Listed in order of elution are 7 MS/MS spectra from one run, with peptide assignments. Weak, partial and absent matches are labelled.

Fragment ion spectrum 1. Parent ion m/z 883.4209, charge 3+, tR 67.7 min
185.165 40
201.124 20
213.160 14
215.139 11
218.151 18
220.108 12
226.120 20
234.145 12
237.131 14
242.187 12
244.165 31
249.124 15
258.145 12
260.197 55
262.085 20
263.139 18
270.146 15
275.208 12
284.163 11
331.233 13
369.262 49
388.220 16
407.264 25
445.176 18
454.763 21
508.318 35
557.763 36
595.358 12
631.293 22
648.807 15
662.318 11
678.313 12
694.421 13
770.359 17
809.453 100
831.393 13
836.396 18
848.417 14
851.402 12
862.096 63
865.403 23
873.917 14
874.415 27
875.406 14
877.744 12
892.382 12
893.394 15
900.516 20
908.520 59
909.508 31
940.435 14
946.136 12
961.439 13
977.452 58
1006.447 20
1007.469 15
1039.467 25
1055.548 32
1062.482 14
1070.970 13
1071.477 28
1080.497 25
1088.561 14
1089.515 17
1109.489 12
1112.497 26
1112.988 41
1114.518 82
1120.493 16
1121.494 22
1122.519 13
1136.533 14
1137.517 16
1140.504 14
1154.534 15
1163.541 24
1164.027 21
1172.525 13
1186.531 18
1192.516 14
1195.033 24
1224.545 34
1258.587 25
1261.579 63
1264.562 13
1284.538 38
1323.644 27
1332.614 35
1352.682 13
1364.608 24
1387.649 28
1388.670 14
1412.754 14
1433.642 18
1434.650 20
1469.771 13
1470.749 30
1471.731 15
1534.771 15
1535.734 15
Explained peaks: 185.165 (a2), 213.160 (b2), 242.187 (y2-H2O), 249.124 (int(TF)), 260.197 (y2), 262.085 (int(C(cam)T)), 369.262 (b3), 407.264 (y3), 454.763 (b8²⁺), 508.318 (y4), 557.763 (y9²⁺), 595.358 (b5), 631.293 (y10²⁺), 694.421 (b6), 809.453 (b7), 836.396 (b14²⁺), 877.744 (precursor-NH3³⁺), 908.520 (b8), 977.452 (y8), 1006.447 (b17²⁺), 1055.548 (b9), 1062.482 (b18-NH3²⁺), 1070.970 (b18²⁺), 1071.477 (b18²⁺ M+1), 1112.497 (b19-H2O²⁺), 1112.988 (b19-NH3²⁺), 1114.518 (y9), 1121.494 (b19²⁺), 1140.504 (y19²⁺), 1186.531 (b20-NH3²⁺), 1195.033 (b20²⁺), 1261.579 (y10), 1332.614 (y11), 1387.649 (b12), 1433.642 (y12), 1434.650 (y12 M+1)
Likeliest peptide: LVRPEVDVM(ox)C(cam)TAFHD(-h2o)NEETFLK, probability 65%; or LVRPEVDVM(ox)C(cam)TAFHDNE(-h2o)ETFLK, probability 20%; or none of these, probability 15%
Source protein: Albumin (ALB, P02768) | Taxon: Homo sapiens

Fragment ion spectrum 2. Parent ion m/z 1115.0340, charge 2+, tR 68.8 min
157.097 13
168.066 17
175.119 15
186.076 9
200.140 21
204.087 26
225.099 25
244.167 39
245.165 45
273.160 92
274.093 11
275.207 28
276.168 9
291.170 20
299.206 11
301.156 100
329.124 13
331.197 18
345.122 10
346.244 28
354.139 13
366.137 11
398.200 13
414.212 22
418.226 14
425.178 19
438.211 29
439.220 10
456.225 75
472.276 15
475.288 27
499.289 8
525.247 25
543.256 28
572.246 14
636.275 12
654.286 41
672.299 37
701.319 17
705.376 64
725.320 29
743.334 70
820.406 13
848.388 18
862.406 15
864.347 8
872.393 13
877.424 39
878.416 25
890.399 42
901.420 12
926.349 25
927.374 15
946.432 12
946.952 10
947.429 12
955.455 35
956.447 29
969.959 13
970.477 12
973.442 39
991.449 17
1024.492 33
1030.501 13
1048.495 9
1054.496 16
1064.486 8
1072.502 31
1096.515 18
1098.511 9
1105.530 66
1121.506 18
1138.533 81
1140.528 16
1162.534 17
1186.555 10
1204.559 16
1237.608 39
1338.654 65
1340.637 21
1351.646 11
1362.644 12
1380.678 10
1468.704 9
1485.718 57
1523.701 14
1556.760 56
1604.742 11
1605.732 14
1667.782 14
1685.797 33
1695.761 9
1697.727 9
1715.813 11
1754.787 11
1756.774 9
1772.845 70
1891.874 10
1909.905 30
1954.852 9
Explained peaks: 157.097 (b1), 275.207 (y2), 346.244 (y3), 354.139 (int(HSE)), 425.178 (int(HSEA)), 475.288 (y4), 705.376 (y6), 820.406 (y7), 877.424 (y8), 878.416 (y16-NH3²⁺), 946.432 (y17-H2O²⁺), 946.952 (y17-NH3²⁺), 955.455 (y17²⁺), 1024.492 (y9), 1121.506 (y10-NH3), 1138.533 (y10), 1237.608 (y11), 1338.654 (y12), 1468.704 (y13-NH3), 1485.718 (y13), 1556.760 (y14), 1667.782 (y15-H2O), 1685.797 (y15), 1754.787 (b15), 1772.845 (y16), 1891.874 (y17-H2O), 1909.905 (y17), 1954.852 (b17)
Likeliest peptide: (carb)-LYHSEAFTVNFGDTEEAKK, probability 90%
Precursor mass error: +6.7 ppm | Matched intensity: 35% | Cleavages seen: 16 of 18 | Source protein: Alpha-1-antitrypsin (SERPINA1, P01009) | Taxon: Homo sapiens | Residues whose order the peaks leave open: T14-E15

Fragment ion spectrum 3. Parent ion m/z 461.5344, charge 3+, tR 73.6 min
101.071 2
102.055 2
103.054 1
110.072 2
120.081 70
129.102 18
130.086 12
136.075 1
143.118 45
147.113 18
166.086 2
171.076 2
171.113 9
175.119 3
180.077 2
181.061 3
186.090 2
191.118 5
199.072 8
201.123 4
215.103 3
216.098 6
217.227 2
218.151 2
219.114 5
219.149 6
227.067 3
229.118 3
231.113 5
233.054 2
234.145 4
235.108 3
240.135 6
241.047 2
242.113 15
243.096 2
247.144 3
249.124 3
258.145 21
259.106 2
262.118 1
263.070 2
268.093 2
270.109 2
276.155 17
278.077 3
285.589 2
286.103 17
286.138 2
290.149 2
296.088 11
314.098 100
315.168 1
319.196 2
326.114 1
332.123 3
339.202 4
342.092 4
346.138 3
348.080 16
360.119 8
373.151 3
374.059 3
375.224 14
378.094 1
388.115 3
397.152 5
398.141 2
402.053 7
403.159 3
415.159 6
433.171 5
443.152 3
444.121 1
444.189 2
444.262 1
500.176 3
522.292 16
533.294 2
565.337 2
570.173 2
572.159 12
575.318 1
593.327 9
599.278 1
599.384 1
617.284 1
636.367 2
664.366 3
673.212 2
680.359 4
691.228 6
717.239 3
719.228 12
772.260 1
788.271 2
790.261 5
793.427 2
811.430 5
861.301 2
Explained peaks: 102.055 (imm E), 120.081 (imm F), 129.102 (y1-H2O), 130.086 (y1-NH3), 143.118 (a2), 147.113 (y1), 171.113 (b2), 191.118 (int(FA-CO)), 201.123 (int(VE-CO)), 219.114 (int(FA)), 219.149 (int(FV-CO)), 229.118 (int(VE)), 247.144 (int(FV)), 258.145 (y2-H2O), 263.070 (int(M(ox)D)), 276.155 (y2), 290.149 (int(FAA)), 375.224 (y3), 402.053 (int(M(ox)DD(al))), 433.171 (b4), 522.292 (y4), 572.159 (b5), 575.318 (y5-H2O), 593.327 (y5), 664.366 (y6), 691.228 (a6), 719.228 (b6), 772.260 (b7-H2O), 790.261 (b7), 793.427 (y7-H2O), 811.430 (y7), 861.301 (b8)
Likeliest peptide: AVM(ox)DDFAAFVEK + an aluminium ion in place of three protons (+23.958 Da) (site open), probability 90%
Source protein: Albumin (ALB, P02768) | Taxon: Homo sapiens

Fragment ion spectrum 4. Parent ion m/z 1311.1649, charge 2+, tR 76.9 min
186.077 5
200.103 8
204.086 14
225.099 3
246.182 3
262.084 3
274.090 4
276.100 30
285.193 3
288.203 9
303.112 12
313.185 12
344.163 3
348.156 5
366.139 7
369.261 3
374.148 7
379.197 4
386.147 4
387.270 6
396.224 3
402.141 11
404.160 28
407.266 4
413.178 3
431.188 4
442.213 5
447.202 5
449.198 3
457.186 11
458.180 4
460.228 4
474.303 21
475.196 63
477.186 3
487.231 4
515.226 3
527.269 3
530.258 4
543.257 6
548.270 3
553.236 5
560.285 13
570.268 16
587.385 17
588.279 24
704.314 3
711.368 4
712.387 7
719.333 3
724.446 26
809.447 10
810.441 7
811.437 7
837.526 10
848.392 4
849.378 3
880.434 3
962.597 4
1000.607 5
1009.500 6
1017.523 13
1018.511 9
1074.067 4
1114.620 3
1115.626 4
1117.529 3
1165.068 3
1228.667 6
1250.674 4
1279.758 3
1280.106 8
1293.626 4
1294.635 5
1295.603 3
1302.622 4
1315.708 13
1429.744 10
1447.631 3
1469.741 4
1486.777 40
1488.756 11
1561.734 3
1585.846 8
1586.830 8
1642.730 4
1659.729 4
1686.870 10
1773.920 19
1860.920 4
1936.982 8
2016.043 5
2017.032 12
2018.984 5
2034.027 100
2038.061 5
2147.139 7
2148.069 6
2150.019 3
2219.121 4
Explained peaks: 200.103 (int(QA)), 276.100 (b2), 288.203 (y2), 313.185 (int(QAL)), 348.156 (int(PYS)), 369.261 (y3-H2O), 386.147 (b3-H2O), 387.270 (y3), 404.160 (b3), 447.202 (a4), 457.186 (b4-H2O), 474.303 (y4), 475.196 (b4), 548.270 (int(PYSTV)), 560.285 (a5), 570.268 (b5-H2O), 587.385 (y5), 588.279 (b5), 724.446 (y6), 837.526 (y7), 848.392 (b7), 1000.607 (y8), 1017.523 (y18²⁺), 1074.067 (y19²⁺), 1114.620 (y9), 1115.626 (y9 M+1), 1117.529 (b10-H2O), 1228.667 (y10), 1315.708 (y11), 1429.744 (y12), 1469.741 (y13-NH3), 1486.777 (y13), 1585.846 (y14), 1686.870 (y15), 1773.920 (y16), 1936.982 (y17), 2016.043 (y18-H2O), 2017.032 (y18-NH3), 2034.027 (y18), 2147.139 (y19)
Likeliest peptide: (carb)-TMQALPYSTVGNSNNYLHLSVLR, probability 80%; or none of these, probability 20%

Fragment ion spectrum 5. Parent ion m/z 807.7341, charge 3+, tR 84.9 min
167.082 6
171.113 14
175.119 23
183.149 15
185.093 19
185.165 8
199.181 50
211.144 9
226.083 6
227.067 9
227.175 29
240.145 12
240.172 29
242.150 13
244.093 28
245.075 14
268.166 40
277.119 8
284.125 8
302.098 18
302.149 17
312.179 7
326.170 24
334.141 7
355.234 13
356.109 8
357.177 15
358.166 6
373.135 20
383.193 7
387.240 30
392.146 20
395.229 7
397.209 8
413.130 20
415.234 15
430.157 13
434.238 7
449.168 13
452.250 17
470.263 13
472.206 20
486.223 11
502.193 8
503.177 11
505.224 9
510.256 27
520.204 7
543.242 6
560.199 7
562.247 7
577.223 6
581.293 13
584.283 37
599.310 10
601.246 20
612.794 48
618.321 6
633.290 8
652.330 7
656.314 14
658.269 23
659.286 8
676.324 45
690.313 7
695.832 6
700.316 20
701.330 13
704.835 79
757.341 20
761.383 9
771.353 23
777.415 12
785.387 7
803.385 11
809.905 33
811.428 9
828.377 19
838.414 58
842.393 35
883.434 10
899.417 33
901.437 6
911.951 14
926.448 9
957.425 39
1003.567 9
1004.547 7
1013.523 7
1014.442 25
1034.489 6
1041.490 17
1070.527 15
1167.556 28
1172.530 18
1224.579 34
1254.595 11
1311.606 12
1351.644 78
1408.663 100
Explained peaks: 175.119 (y1), 199.181 (a2), 227.175 (b2), 242.150 (int(AAV)), 268.166 (int(PGI)), 302.149 (int(FPG)), 312.179 (y2), 326.170 (int(PLD)), 355.234 (b3), 357.177 (int(LQD)), 373.135 (int(QDE)), 392.146 (int(DEF)), 395.229 (int(IPSP)), 397.209 (int(PLDA)), 415.234 (int(FPGI)), 452.250 (b4-H2O), 470.263 (b4), 472.206 (y3), 486.223 (int(LQDE)), 510.256 (int(PSPLD)), 520.204 (int(QDEF)), 581.293 (b5-H2O), 599.310 (b5), 612.794 (y10²⁺), 656.314 (y11²⁺), 658.269 (y4), 695.832 (y12-H2O²⁺), 704.835 (y12²⁺), 757.341 (y5), 761.383 (y13²⁺), 828.377 (y6), 838.414 (y15²⁺), 899.417 (y7), 911.951 (y16²⁺), 1013.523 (b9), 1014.442 (y8), 1224.579 (y10), 1311.606 (y11), 1408.663 (y12)
Likeliest peptide: LLQDEFPGIPSPLDAAVE(cam)C(cam)HR, probability 40%; or LLQDEFPGIPSPLD(cam)AAVEC(cam)HR, probability 30%; or none of these, probability 30%

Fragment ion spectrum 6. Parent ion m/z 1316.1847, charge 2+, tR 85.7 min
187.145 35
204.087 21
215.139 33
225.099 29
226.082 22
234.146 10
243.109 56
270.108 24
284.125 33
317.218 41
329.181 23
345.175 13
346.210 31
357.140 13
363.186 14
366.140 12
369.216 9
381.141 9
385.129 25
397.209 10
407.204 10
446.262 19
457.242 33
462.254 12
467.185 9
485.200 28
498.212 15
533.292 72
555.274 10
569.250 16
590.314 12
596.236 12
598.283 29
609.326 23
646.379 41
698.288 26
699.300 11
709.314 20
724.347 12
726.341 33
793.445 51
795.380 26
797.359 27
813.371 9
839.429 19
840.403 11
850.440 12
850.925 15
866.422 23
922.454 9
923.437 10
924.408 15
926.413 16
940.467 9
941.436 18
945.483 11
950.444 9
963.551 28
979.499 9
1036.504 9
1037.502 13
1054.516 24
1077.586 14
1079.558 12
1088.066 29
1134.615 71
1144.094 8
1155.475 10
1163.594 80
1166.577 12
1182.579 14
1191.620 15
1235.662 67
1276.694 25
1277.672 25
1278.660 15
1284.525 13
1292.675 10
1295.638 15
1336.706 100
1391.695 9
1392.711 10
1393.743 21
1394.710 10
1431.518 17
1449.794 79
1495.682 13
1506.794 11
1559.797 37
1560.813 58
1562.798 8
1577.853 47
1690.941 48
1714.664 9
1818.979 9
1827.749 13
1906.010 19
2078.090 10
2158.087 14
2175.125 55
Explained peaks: 187.145 (a2), 215.139 (b2), 243.109 (int(NQ)), 270.108 (int(PD(cam))), 317.218 (y3), 329.181 (b3), 357.140 (int(PD(cam)S)), 446.262 (y4), 457.242 (b4), 485.200 (int(QPD(cam)S)), 533.292 (y5), 598.283 (int(PD(cam)SQL)), 609.326 (y12-H2O²⁺), 646.379 (y6), 709.314 (b6-NH3), 726.341 (b6), 793.445 (y7), 813.371 (b7), 924.408 (b8-NH3), 941.436 (b8), 963.551 (y9), 1036.504 (b9-H2O), 1037.502 (b9-NH3), 1054.516 (b9), 1077.586 (y10), 1079.558 (y20-NH3²⁺), 1088.066 (y20²⁺), 1134.615 (y11), 1182.579 (b10), 1235.662 (y12), 1336.706 (y13), 1449.794 (y14), 1560.813 (y15-NH3), 1577.853 (y15), 1690.941 (y16), 1818.979 (y17), 1906.010 (y18), 2078.090 (y19), 2158.087 (y20-NH3), 2175.125 (y20)
Likeliest peptide: TLNQPD(cam)SQLQLTTGNGLFLSEGLK, probability 90%
Precursor mass error: -0.1 ppm | Matched intensity: 58% | Cleavages seen: 19 of 23 | Source protein: Alpha-1-antitrypsin (SERPINA1, P01009) | Taxon: Homo sapiens | Residues whose order the peaks leave open: T1-L2, G16-L17, G22-K24

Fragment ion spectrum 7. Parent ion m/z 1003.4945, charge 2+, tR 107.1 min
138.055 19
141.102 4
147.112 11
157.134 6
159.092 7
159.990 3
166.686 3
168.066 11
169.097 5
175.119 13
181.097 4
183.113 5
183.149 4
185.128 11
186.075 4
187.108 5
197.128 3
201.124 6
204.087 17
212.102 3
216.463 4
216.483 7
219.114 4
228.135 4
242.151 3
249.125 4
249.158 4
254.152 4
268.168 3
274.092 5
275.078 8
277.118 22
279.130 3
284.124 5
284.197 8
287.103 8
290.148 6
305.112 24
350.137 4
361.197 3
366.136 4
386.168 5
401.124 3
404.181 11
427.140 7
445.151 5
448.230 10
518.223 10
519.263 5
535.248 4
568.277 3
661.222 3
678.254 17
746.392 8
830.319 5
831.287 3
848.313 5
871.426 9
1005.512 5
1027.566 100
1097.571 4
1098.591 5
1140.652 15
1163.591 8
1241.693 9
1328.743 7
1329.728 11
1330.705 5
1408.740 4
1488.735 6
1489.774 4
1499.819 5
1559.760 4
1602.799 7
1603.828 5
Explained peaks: 141.102 (int(PA-CO)), 157.134 (int(AL-CO)), 159.092 (imm W), 169.097 (int(PA)), 175.119 (y1), 185.128 (int(AL)), 228.135 (int(LN)), 275.078 (int(NC(cam))), 277.118 (a2), 287.103 (b2-H2O), 305.112 (b2), 361.197 (y2), 386.168 (b3-H2O), 404.181 (b3), 448.230 (y3), 518.223 (b4), 519.263 (y4), 661.222 (b5-NH3), 678.254 (b5), 746.392 (y6), 848.313 (b7-H2O), 1027.566 (y9), 1140.652 (y10), 1241.693 (y11), 1328.743 (y12), 1602.799 (y14)
Likeliest peptide: (ac)-DFVNC(cam)STLPALNLASWR, probability 80%; or none of these, probability 20%

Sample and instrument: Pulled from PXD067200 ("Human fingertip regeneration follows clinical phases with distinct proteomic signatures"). The sample derives from Homo sapiens. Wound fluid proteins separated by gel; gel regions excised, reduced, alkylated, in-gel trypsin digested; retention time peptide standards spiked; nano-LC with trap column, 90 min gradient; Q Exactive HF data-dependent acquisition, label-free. Sample conditions: material: wound fluid; clinical group: fingertip amputation wound; treatment: silicone finger cap. Cleavage enzyme: trypsin. The mass spectrometer used for acquisition was Q Exactive HF.